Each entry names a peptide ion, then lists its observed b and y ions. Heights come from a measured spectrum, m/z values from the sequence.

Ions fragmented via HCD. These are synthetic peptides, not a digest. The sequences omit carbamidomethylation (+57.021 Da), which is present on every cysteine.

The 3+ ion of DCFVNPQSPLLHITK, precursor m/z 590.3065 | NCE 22
'147.11': 1 (y(1))
'248.16': 2 (y(2))
'276.06': 41 (b(2))
'361.24': 1 (y(3))
'411.27': 9 (y(7)(2+))
'423.13': 15 (b(3))
'454.78': 4 (y(8)(2+))
'498.30': 3 (y(4))
'518.81': 1 (y(9)(2+))
'522.20': 9 (b(4))
'567.34': 49 (y(10)(2+))
'611.39': 2 (y(5))
'624.36': 41 (y(11)(2+))
'636.24': 8 (b(5))
'673.89': 38 (y(12)(2+))
'724.47': 1 (y(6))
'733.30': 1 (b(6))
'747.43': 100 (y(13)(2+))
'821.52': 17 (y(7))
'861.36': 1 (b(7))
'908.56': 12 (y(8))
'948.39': 1 (b(8))
'1036.61': 1 (y(9))
'1133.67': 6 (y(10))
'1247.71': 1 (y(11))

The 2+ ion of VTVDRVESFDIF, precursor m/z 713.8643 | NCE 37
'166.09': 31 (y(1))
'201.12': 39 (b(2))
'279.17': 9 (y(2))
'300.19': 1 (b(3))
'394.20': 1 (y(3))
'400.22': 1 (b(7)(2+))
'415.22': 1 (b(4))
'443.74': 1 (b(8)(2+))
'564.27': 1 (y(9)(2+))
'571.32': 11 (b(5))
'574.78': 1 (b(10)(2+))
'670.39': 3 (b(6))
'799.43': 14 (b(7))
'886.46': 7 (b(8))
'1012.51': 1 (y(8))
'1033.53': 4 (b(9))
'1127.54': 1 (y(9))
'1148.56': 100 (b(10))
'1226.61': 3 (y(10))
'1261.64': 2 (b(11))
'1327.65': 1 (y(11))

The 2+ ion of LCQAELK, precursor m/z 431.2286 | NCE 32
'147.11': 40 (y(1))
'260.20': 44 (y(2))
'274.12': 27 (b(2))
'374.69': 14 (y(6)(2+))
'389.24': 13 (y(3))
'402.18': 4 (b(3))
'460.28': 34 (y(4))
'588.34': 47 (y(5))
'602.26': 9 (b(5))
'748.37': 100 (y(6))

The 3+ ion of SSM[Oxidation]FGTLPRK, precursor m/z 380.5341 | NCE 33
'147.11': 62 (y(1))
'175.07': 13 (b(2))
'200.64': 7 (y(3)(2+))
'303.21': 7 (y(2))
'322.11': 5 (b(3))
'336.21': 5 (y(6)(2+))
'400.27': 100 (y(3))
'513.35': 11 (y(4))
'614.40': 16 (y(5))
'671.42': 34 (y(6))
'818.49': 18 (y(7))

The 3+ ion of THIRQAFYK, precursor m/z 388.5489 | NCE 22
'147.11': 9 (y(1))
'239.11': 28 (b(2))
'254.65': 4 (b(4)(2+))
'264.64': 1 (y(4)(2+))
'310.18': 4 (y(2))
'318.68': 3 (b(5)(2+))
'352.20': 3 (b(3))
'354.20': 13 (b(6)(2+))
'406.72': 10 (y(6)(2+))
'427.74': 21 (b(7)(2+))
'457.24': 2 (y(3))
'463.27': 100 (y(7)(2+))
'508.30': 1 (b(4))
'509.27': 10 (b(8)(2+))
'528.28': 2 (y(4))
'531.80': 22 (y(8)(2+))
'656.34': 1 (y(5))
'707.39': 2 (b(6))
'812.44': 1 (y(6))
'854.46': 8 (b(7))

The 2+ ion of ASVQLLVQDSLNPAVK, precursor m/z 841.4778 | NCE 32
'147.11': 10 (y(1))
'159.08': 5 (b(2))
'246.18': 11 (y(2))
'258.14': 9 (b(3))
'317.22': 4 (y(3))
'386.20': 28 (b(4))
'414.27': 100 (y(4))
'486.26': 1 (y(9)(2+))
'499.29': 29 (b(5))
'528.31': 26 (y(5))
'535.80': 1 (y(10)(2+))
'612.37': 14 (b(6))
'641.40': 8 (y(6))
'711.44': 5 (b(7))
'712.91': 1 (y(13)(2+))
'728.43': 21 (y(7))
'839.50': 1 (b(8))
'843.46': 28 (y(8))
'971.52': 43 (y(9))
'1041.56': 1 (b(10))
'1070.58': 62 (y(10))
'1183.67': 43 (y(11))
'1268.68': 1 (b(12))
'1296.75': 20 (y(12))
'1424.81': 3 (y(13))

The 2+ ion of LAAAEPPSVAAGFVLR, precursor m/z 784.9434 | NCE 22
'175.12': 1 (y(1))
'185.13': 4 (b(2))
'256.17': 8 (b(3))
'327.20': 11 (b(4))
'387.27': 1 (y(3))
'456.25': 46 (b(5))
'508.80': 1 (y(10)(2+))
'553.30': 4 (b(6))
'557.32': 100 (y(11)(2+))
'591.36': 2 (y(5))
'621.85': 3 (y(12)(2+))
'657.36': 2 (y(13)(2+))
'662.40': 1 (y(6))
'692.88': 4 (y(14)(2+))
'728.40': 2 (y(15)(2+))
'733.44': 5 (y(7))
'836.45': 2 (b(9))
'1016.59': 7 (y(10))
'1113.64': 73 (y(11))
'1242.68': 6 (y(12))

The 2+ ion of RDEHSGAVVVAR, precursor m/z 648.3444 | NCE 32
'175.12': 100 (y(1))
'272.14': 48 (b(2))
'377.17': 25 (b(7)(2+))
'401.18': 41 (b(3))
'426.70': 82 (b(8)(2+))
'476.24': 65 (b(9)(2+))
'525.77': 27 (b(10)(2+))
'852.40': 19 (b(8))
'895.51': 64 (y(9))
'951.46': 23 (b(9))
'1024.55': 34 (y(10))
'1121.57': 54 (b(11))
'1139.58': 28 (y(11))

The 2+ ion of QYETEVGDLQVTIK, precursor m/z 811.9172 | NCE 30
'147.11': 17 (y(1))
'260.20': 10 (y(2))
'292.13': 22 (b(2))
'361.24': 26 (y(3))
'421.17': 18 (b(3))
'460.31': 13 (y(4))
'522.22': 2 (b(4))
'588.37': 9 (y(5))
'651.26': 3 (b(5))
'701.46': 21 (y(6))
'816.48': 11 (y(7))
'873.50': 100 (y(8))
'972.57': 57 (y(9))
'1101.61': 21 (y(10))
'1202.66': 30 (y(11))
'1331.71': 23 (y(12))

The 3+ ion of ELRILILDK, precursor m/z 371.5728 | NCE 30
'147.11': 58 (y(1))
'188.12': 3 (y(3)(2+))
'244.66': 2 (y(4)(2+))
'262.14': 100 (y(2))
'375.22': 86 (y(3))
'399.24': 17 (b(3))
'435.79': 4 (y(7)(2+))
'488.31': 42 (y(4))
'492.33': 3 (y(8)(2+))
'512.32': 15 (b(4))
'601.39': 6 (y(5))
'625.40': 21 (b(5))
'738.49': 2 (b(6))

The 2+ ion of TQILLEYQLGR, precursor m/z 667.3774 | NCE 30
'175.12': 29 (y(1))
'230.11': 100 (b(2))
'232.14': 21 (y(2))
'343.20': 45 (b(3))
'456.28': 13 (b(4))
'636.35': 27 (y(5))
'765.39': 45 (y(6))
'878.47': 55 (y(7))
'991.56': 54 (y(8))
'1104.64': 37 (y(9))

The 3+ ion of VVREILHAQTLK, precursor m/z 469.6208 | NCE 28
'147.11': 100 (y(1))
'260.20': 16 (y(2))
'349.20': 53 (y(6)(2+))
'424.26': 39 (b(7)(2+))
'459.78': 22 (b(8)(2+))
'489.30': 15 (y(4))
'523.81': 45 (b(9)(2+))
'560.34': 72 (y(5))
'574.33': 85 (b(10)(2+))
'597.37': 34 (b(5))
'630.87': 14 (b(11)(2+))
'697.40': 31 (y(6))
'710.46': 81 (b(6))
'847.51': 13 (b(7))

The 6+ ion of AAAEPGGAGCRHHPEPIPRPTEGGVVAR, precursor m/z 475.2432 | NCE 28
'143.08': 44 (b(2))
'173.12': 13 (y(3)(2+))
'175.12': 29 (y(1))
'214.12': 22 (b(3))
'222.65': 2 (y(4)(2+))
'246.16': 66 (y(2))
'343.16': 7 (b(4))
'345.22': 100 (y(3))
'444.29': 5 (y(4))
'525.63': 2 (y(15)(3+))
'554.26': 4 (b(7))
'558.34': 11 (y(6))
'569.82': 12 (y(11)(2+))
'571.31': 2 (y(16)(3+))
'625.29': 3 (b(8))
'674.89': 29 (y(13)(2+))
'682.32': 5 (b(9))
'687.01': 2 (b(20)(3+))
'720.69': 13 (b(21)(3+))
'741.38': 3 (y(20)(3+))
'787.94': 10 (y(15)(2+))
'801.72': 4 (b(24)(3+))
'803.08': 4 (y(23)(3+))
'1080.53': 2 (b(21)(2+))